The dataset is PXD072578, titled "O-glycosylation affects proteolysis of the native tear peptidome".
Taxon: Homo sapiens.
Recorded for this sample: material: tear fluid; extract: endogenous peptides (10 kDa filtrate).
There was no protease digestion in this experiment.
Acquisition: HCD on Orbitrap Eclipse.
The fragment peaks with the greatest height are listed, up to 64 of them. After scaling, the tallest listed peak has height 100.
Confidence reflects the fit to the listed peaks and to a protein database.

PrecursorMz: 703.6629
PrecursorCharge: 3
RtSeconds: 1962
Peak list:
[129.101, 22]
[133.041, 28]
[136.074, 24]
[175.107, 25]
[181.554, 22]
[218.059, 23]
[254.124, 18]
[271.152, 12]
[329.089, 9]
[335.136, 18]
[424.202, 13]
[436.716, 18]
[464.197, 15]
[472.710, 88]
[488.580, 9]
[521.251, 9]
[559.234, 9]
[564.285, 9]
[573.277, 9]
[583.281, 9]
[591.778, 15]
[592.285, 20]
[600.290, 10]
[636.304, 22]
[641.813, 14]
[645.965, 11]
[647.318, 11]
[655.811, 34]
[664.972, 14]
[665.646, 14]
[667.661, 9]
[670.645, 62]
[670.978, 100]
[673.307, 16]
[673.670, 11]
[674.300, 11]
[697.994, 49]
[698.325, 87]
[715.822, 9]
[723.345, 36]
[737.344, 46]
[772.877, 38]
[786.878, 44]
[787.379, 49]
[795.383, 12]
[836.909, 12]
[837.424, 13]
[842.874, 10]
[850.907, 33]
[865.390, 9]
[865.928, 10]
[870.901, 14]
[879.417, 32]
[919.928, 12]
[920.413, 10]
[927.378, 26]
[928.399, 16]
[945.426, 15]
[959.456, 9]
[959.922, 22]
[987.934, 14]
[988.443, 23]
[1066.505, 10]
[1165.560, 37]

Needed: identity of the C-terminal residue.
Valine (V)

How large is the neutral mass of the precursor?
That works out to 2107.967 Da: (m/z − 1.00728) × 3.

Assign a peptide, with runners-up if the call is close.
  NRC(cam)QNRDVRQYVQGC(cam)GV [99%]

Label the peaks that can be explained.
y2 175.11, y3 335.14, y9 1066.51, y10 1165.56, y10++ 583.28, y15++ 919.93, y16+++ 665.65, b2 271.15, b4 559.23, b7++ 472.71, b9++ 600.29, b12++ 795.38, b2-NH3 254.12, b7-NH3 927.38, b7-NH3++ 464.20, b9-NH3++ 591.78, b10-NH3++ 655.81, b11-NH3++ 737.34, b12-NH3++ 786.88, b13-NH3++ 850.91, b14-NH3++ 879.42, b16-NH3++ 987.93, prec-NH3+++ 697.99, immonium C(cam) 133.04, immonium Y 136.07, prec-NH3+++ isotope 698.33, b12-NH3++ isotope 787.38, b16-NH3++ isotope 988.44